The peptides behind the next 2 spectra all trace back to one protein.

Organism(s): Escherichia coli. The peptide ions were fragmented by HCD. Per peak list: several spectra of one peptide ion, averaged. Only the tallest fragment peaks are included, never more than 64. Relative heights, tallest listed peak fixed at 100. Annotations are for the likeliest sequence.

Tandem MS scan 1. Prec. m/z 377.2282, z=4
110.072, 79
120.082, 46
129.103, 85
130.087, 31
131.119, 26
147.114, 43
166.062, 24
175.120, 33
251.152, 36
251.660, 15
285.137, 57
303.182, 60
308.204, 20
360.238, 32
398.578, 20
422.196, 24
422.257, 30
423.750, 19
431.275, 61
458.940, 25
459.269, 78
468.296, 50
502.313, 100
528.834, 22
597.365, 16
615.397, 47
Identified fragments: 175.120 y1 +R | 360.238 y3 +GK | 431.275 y4 +A | 502.313 y5 +A | 251.660 y5^2+ | 615.397 y6 +L | 308.204 y6^2+ | 528.834 y10^2+ | 597.365 y11^2+ +H | 398.578 y11^3+ | 422.257 y12^3+ +A | 110.072 immonium H
Best candidate: LQAHAEKLLAAGKR (prob. 99%)

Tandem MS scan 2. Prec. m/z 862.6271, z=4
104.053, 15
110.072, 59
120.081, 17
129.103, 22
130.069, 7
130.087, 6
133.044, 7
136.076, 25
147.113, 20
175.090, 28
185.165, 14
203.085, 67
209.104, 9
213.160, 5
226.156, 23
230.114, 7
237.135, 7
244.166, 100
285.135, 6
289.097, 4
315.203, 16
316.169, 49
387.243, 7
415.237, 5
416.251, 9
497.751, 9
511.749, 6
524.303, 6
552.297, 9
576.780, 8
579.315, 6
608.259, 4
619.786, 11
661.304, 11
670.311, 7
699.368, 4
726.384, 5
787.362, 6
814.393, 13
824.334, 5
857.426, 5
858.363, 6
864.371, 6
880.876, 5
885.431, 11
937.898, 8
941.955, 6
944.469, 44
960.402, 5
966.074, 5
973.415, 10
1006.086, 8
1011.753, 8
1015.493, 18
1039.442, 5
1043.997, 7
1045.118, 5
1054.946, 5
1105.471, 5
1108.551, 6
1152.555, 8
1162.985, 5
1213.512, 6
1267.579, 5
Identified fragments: 147.113 y1 +K | 244.166 y2 +P | 315.203 y3 +A | 416.251 y4 +T | 579.315 y5 +Y | 726.384 y6 +F | 857.426 y7 +M | 1015.493 y9 +GT | 1152.555 y10 +H | 576.780 y10^2+ | 1267.579 y11 +D | 880.876 y15^2+ | 937.898 y16^2+ +N | 973.415 y17^2+ +A | 1054.946 y18^2+ +Y | 1105.471 y19^2+ +T | 1162.985 y20^2+ +D | 1213.512 y21^2+ +T | 966.074 y25^3+ | 1011.753 y26^3+ +H | 203.085 b2 +MA | 316.169 b3 +L | 415.237 b4 +V | 552.297 b5 +H | 699.368 b6 +F | 814.393 b7 +D | 885.431 b8 +A | 511.749 b9^2+ +H | 619.786 b11^2+ +TD | 670.311 b12^2+ +T | 787.362 b14^2+ +YA | 864.371 b23^3+ | 129.103 y1-18 | 130.087 y1-17 | 226.156 y2-18 | 661.304 b12-18^2+ | 175.090 a2 | 387.243 a4 | 524.303 a5 | 185.165 internal LV-28 | 209.104 internal AH | 213.160 internal LV | 237.135 internal VH | 285.135 internal HF | 104.053 immonium M | 110.072 immonium H | 120.081 immonium F | 133.044 immonium C(cam) | 136.076 immonium Y
Best candidate: MALVHFDAHTDTYANGC(+57.02)EFDHGTMFYTAPK (prob. 99%)

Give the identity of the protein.
Agmatinase (speB, P60651).

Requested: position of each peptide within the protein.
LQAHAEKLLAAGKR (105-118), MALVHFDAHTDTYANGCEFDHGTMFYTAPK (143-172).

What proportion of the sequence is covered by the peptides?
Of the 306 residues in the protein, the peptides cover 44, or 14%.